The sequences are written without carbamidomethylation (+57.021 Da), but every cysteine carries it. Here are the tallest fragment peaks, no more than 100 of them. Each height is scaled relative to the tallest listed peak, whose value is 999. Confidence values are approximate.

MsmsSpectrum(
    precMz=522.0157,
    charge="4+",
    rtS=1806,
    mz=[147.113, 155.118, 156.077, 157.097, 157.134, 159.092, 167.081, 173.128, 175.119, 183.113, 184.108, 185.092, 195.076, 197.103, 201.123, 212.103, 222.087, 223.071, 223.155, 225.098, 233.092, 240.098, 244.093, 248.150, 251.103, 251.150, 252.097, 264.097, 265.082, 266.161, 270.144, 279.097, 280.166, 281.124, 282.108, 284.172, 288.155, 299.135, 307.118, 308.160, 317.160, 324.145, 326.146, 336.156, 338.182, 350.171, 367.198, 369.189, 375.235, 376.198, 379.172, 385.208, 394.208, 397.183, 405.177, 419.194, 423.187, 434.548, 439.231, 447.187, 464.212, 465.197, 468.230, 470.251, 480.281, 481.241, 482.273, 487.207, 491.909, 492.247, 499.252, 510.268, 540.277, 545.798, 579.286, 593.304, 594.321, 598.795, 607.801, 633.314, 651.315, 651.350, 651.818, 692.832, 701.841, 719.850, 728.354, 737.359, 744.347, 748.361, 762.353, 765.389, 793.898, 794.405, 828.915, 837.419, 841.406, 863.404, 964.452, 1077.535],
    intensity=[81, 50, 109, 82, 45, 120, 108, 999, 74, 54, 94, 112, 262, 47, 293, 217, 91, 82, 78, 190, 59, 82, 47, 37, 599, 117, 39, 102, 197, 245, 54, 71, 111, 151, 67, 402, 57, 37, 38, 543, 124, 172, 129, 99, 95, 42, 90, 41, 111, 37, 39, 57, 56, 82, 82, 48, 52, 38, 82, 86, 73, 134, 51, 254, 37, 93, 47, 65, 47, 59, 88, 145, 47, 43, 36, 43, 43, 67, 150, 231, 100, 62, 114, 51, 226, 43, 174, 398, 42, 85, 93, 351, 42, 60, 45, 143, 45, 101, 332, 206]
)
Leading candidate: NPSLSLATSHLTTEYWHK, probability 99%
Modified residues: none; Precursor mass error: +0.5 ppm; Bond coverage: 16 of 17; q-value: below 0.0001; Species: Aliivibrio salmonicida; Precursor neutral mass: 2084.034 Da; Order not fixed by the main ion series: N1-P2
Peak assignments: 284.17 [y2], 737.36 [y12 2+], 964.45 [y7], 195.08 [b2-NH3], 470.25 [y3], 266.16 [y2-H2O], 633.31 [y4], 701.84 [y11 2+], 212.10 [b2], 1077.54 [y8], 728.35 [y12-H2O 2+], 281.12 [b3-H2O], 607.80 [y9 2+], 837.42 [y14 2+], 326.15 [internal TSH], 317.16 [y4 2+], 159.09 [immonium W], 651.82 [y10 2+ M+1], 863.40 [y6], 651.32 [y10 2+], 338.18 [internal SHL], 184.11 [a2], 481.24 [b5-H2O], 762.35 [y5], 499.25 [b5], 397.18 [internal ATSH], 439.23 [internal TSHL], 147.11 [y1], 282.11 [b3-NH3], 598.80 [y9-H2O 2+], 487.21 [internal YWH], 794.41 [y13 2+ M+1], 492.25 [y12 3+ M+1], 288.16 [internal SLS], 385.21 [internal PSLS], 394.21 [b4-H2O], 270.14 [internal SLS-H2O], 692.83 [y11-H2O 2+], 468.23 [y11 3+], 491.91 [y12 3+], 594.32 [b6-H2O], 793.90 [y13 2+], 744.35 [y5-H2O], 434.55 [y10 3+], 299.14 [b3]

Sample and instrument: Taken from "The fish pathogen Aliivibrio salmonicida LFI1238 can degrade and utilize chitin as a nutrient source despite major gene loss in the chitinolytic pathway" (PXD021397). The sample was obtained from Aliivibrio salmonicida LFI1238. Sample details: strain: LFI1238; medium: minimal medium with 1% beta-chitin as sole carbon source; time: mid-exponential phase. The sample was digested using trypsin. Mass spectrometer: Q Exactive. Fragmentation method: HCD.